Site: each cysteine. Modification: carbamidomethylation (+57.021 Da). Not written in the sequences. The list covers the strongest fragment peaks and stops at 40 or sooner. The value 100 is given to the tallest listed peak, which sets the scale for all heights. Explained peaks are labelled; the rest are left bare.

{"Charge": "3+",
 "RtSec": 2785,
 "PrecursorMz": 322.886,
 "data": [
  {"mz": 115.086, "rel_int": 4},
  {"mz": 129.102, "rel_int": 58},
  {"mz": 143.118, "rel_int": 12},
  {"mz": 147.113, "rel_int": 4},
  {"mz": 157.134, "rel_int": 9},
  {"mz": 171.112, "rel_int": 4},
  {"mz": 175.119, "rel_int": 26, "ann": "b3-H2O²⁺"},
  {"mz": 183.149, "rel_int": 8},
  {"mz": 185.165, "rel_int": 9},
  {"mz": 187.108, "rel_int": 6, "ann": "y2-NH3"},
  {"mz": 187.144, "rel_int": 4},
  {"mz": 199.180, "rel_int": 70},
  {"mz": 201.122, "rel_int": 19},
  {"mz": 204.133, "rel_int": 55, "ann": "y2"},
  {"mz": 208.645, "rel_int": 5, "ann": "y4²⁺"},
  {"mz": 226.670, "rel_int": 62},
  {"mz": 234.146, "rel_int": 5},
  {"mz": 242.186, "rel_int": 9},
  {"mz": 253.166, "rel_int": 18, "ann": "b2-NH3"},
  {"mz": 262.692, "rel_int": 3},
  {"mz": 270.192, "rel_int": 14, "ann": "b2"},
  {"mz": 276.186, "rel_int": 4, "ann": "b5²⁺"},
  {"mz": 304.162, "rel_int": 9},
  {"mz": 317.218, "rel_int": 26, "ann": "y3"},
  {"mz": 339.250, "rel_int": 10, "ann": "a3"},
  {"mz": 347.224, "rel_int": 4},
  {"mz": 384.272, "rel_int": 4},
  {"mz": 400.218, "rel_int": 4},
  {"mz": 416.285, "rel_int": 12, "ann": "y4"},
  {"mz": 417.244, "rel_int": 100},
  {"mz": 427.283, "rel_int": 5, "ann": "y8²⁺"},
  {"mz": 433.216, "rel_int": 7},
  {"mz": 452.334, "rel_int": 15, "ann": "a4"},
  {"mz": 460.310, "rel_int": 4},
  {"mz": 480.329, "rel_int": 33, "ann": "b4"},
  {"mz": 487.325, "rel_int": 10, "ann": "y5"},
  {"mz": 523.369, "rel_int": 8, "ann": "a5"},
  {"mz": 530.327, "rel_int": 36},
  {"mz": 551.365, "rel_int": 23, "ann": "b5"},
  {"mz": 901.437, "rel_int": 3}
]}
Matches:
#1 LRPIAVIKG - 99%
Molecular formula: C45H83N13O10
Bonds covered: 6 of 8
Protein's organism: Cricetulus griseus
Neutral mass: 965.636 Da

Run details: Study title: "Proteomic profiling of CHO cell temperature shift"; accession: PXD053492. Sampled organism(s): Cricetulus griseus. Experimental condition: strain: CHO-K1 (monoclonal antibody producing); material: cells; medium: SFM-II; treatment: temperature shift to 31 °C. The proteins had been digested by trypsin. Fragmentation: HCD; instrument: Orbitrap Eclipse.